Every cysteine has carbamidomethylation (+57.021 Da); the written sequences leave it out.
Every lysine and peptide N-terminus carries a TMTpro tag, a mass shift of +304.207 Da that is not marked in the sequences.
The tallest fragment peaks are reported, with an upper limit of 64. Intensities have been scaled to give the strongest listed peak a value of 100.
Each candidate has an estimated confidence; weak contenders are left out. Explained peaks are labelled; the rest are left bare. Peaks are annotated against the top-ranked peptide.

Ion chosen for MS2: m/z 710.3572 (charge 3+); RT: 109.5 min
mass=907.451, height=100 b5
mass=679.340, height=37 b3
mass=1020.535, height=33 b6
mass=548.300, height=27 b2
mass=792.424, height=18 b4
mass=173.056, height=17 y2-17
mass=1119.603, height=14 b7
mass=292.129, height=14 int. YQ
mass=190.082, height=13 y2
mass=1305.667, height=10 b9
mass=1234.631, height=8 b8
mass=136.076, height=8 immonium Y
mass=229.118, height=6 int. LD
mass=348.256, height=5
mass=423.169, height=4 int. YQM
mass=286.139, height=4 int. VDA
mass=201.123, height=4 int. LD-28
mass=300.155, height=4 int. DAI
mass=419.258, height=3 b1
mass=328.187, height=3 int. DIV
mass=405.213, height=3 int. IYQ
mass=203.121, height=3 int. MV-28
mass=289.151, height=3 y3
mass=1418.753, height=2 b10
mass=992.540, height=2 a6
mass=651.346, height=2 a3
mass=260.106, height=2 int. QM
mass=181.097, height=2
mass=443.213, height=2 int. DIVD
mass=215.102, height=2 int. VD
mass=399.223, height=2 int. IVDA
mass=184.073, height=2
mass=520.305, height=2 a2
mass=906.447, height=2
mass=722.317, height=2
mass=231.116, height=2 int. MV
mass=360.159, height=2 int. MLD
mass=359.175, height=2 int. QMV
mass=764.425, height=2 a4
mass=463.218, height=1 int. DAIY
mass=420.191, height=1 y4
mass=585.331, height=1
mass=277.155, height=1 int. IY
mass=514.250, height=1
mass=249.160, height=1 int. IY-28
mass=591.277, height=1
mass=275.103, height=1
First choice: NEMLDIVDAIYQMVGN (0.99)
Formula: C86[13C]7H150N20[15N]2O30S2; Calculated mass: 2128.0505 Da; Explained intensity: 96%; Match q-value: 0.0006; Protein: Neuronal calcium sensor 1 (Ncs1, P62168); Species: Rattus norvegicus; Measured neutral mass: 2128.050 Da; Cleavage: one end was not made by the enzyme; Residues the ladder does not order: Y11-Q12, G15-N16

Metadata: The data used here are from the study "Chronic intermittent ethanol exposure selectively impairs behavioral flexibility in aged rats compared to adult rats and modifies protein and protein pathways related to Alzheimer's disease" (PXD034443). The sample was obtained from Rattus norvegicus. Recorded for this sample: material: hippocampus; time: aged (70 weeks old at start); tmt mix: ethanol gavage and water gavage rats; fraction: 11. Proteolytic enzyme: trypsin. The peptides were measured on Q Exactive HF.